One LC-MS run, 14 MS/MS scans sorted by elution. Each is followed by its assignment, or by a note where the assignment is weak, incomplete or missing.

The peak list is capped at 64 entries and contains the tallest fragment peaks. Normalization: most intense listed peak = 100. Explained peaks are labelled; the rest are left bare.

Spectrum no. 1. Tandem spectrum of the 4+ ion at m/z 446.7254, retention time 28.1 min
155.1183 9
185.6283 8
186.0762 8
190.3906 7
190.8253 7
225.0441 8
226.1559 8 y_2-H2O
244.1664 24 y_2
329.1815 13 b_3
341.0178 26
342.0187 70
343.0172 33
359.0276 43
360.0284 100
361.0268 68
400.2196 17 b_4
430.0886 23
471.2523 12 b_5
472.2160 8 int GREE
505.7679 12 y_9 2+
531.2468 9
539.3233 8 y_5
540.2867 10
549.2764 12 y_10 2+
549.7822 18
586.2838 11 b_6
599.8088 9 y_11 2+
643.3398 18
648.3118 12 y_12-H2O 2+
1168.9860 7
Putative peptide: KEAAADTSGREEPPTPK (0.99)
Calculated mass: 1782.8748 Da; Error: -1.3 ppm; Matched intensity: 23%; Source protein: Formin-like protein 1 (Fmnl1, Q9JL26)

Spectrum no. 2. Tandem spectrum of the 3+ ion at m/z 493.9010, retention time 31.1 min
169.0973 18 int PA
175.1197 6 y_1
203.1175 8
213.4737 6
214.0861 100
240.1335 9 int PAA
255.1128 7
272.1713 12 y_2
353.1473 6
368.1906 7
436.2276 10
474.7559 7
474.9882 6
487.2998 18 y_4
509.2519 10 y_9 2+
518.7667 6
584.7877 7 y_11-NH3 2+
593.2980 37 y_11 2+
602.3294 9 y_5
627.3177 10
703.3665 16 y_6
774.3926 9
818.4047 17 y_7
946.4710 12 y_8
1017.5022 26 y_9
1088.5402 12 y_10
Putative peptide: FM(+15.99)PAAQDTDSKPR (0.99)
Calculated mass: 1478.6824 Da; Error: -0.8 ppm; Matched intensity: 54%; Source protein: FYN-binding protein 1 (Fyb1, O35601)

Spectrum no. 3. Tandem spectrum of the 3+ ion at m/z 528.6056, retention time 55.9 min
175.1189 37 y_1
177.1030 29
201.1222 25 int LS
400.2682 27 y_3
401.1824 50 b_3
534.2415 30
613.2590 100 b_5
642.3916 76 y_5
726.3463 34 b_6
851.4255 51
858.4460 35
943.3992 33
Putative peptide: REDPDLSELEKPR (0.99)
Calculated mass: 1582.7951 Da; Error: -0.1 ppm; Matched intensity: 66%; Source protein: Sister chromatid cohesion protein PDS5 homolog B (Pds5b, Q4VA53)

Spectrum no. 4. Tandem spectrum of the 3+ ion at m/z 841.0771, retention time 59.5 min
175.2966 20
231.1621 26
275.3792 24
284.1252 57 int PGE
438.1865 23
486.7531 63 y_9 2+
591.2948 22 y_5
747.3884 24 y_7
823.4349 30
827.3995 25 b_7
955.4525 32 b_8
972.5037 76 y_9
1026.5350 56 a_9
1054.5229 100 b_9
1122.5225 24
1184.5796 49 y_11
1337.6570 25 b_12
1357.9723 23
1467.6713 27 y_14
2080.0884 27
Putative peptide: LEGNRQEQVPGEPDPQGVSEVEK (0.90)
Calculated mass: 2520.2092 Da; Error: +0.1 ppm; Matched intensity: 74%; Source protein: Opioid growth factor receptor (Ogfr, Q99PG2)

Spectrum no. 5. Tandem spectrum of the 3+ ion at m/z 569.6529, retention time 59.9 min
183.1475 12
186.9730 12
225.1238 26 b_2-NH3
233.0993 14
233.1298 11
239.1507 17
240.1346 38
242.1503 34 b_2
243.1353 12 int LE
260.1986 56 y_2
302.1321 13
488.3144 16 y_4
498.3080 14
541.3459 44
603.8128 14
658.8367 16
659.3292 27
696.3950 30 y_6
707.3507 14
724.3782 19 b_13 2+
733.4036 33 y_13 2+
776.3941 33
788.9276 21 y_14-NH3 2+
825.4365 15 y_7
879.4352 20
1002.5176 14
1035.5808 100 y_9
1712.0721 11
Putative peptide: LQSSQKPLEAHLDLK (0.90)
Calculated mass: 1705.9363 Da; Error: +0.3 ppm; Matched intensity: 53%

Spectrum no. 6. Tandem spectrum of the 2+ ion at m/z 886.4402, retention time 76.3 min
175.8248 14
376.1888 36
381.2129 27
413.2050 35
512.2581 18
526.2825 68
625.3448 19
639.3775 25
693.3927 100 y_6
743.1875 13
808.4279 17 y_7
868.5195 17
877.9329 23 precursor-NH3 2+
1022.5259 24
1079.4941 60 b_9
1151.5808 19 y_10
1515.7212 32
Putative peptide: KESFEETLDPFSSKK (0.60); else anything else (0.40)

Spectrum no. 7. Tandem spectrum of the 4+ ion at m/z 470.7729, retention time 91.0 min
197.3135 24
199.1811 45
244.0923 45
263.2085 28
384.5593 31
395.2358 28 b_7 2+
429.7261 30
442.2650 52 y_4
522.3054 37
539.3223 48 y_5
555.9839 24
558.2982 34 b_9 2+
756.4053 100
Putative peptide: KDVIPVHYYLIPPPTK (0.90)
Calculated mass: 1879.0608 Da; Error: +0.9 ppm; Matched intensity: 31%; Source protein: Tripeptidyl-peptidase 2 (Tpp2, Q64514)

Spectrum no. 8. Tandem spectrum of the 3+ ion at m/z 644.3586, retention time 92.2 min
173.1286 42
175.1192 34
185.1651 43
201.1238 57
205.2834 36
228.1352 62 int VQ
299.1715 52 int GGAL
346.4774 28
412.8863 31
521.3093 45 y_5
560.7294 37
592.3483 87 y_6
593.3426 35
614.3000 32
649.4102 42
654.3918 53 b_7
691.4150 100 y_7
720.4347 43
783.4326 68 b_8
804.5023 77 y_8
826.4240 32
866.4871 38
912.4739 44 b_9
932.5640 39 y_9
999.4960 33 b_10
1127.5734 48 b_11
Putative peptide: KVQGGALEESQLVAGVAFK (0.90)
Calculated mass: 1930.0524 Da; Error: +0.8 ppm; Matched intensity: 57%; Source protein: T-complex protein 1 subunit eta (Cct7, P80313)

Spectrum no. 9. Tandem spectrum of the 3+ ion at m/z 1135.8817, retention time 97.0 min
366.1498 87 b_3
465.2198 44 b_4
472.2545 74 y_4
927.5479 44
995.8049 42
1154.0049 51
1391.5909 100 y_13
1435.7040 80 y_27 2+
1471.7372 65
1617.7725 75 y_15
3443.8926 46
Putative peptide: FAM(+15.99)VAPDVQIEDGKGTILISSEEGETEANNPK (0.60); else anything else (0.40)

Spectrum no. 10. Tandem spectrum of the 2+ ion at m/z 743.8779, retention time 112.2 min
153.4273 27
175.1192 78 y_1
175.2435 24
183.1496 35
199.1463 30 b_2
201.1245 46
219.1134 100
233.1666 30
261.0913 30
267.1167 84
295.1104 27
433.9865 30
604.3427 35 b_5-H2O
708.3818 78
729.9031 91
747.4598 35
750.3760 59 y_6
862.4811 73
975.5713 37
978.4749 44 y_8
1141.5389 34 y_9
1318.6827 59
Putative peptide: VVFYLDGFHFSR (0.90)
Calculated mass: 1485.7405 Da; Error: +0.5 ppm; Matched intensity: 26%; Source protein: Phosphatidylinositol 3,4,5-trisphosphate-dependent Rac exchanger 1 protein (Prex1, Q69ZK0)

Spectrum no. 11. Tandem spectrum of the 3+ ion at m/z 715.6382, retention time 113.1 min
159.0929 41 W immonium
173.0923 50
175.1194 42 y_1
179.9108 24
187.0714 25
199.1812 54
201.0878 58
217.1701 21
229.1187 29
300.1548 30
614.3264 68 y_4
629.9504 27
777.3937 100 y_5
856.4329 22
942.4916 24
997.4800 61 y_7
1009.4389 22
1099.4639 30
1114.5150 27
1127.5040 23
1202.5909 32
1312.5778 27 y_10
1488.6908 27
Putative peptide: NSWGSDWGEEGYYYLYR (0.90)
Calculated mass: 2143.8912 Da; Error: +0.7 ppm; Matched intensity: 39%; Source protein: Cathepsin F (Ctsf, Q9R013)

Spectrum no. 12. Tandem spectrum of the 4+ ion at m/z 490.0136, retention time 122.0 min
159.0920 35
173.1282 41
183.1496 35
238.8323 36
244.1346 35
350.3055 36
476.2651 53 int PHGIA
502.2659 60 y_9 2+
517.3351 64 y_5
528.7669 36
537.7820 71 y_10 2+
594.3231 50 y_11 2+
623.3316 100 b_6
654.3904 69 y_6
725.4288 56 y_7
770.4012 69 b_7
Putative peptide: FPHGIAFLADYAHSLGLK (0.90)
Calculated mass: 1956.0258 Da; Error: -0.2 ppm; Matched intensity: 70%; Source protein: Alpha-N-acetylgalactosaminidase (Naga, Q9QWR8)

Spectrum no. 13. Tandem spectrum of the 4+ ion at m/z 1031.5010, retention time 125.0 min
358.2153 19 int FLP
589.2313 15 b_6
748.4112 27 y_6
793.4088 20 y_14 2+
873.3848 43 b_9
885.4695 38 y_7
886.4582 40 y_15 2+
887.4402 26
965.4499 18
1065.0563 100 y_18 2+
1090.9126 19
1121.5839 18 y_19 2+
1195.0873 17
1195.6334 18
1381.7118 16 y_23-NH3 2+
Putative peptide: M(+15.99)EPAGSQGVWGLDDFQFLPFIWGSSQLIDHPHLEPR (0.60); else anything else (0.40)

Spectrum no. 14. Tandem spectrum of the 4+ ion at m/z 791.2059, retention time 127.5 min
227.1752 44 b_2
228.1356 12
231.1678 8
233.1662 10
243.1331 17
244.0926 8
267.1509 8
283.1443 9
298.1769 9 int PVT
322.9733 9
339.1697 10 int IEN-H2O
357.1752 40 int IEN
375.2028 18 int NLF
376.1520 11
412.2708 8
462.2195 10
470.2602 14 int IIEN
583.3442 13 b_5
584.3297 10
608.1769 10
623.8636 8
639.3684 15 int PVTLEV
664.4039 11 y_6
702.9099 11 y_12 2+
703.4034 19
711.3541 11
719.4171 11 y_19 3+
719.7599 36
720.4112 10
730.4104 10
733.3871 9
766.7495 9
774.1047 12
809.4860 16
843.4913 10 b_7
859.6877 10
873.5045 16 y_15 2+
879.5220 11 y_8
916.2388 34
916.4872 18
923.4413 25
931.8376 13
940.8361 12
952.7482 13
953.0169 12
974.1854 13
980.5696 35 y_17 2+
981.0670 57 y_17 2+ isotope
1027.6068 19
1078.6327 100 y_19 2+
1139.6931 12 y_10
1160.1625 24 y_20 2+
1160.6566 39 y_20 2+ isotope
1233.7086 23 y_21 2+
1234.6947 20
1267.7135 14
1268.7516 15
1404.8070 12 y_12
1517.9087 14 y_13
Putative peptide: IIIENLFYPVTLEVLHQIFSKFGTVLK (0.90)
Calculated mass: 3160.7940 Da; Error: +0.1 ppm; Matched intensity: 53%; Source protein: Polypyrimidine tract-binding protein 3 (Ptbp3, Q8BHD7)

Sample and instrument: Sampled organism(s): Mus musculus. Protease: trypsin. Instrument: Orbitrap Exploris 480; fragmentation: HCD.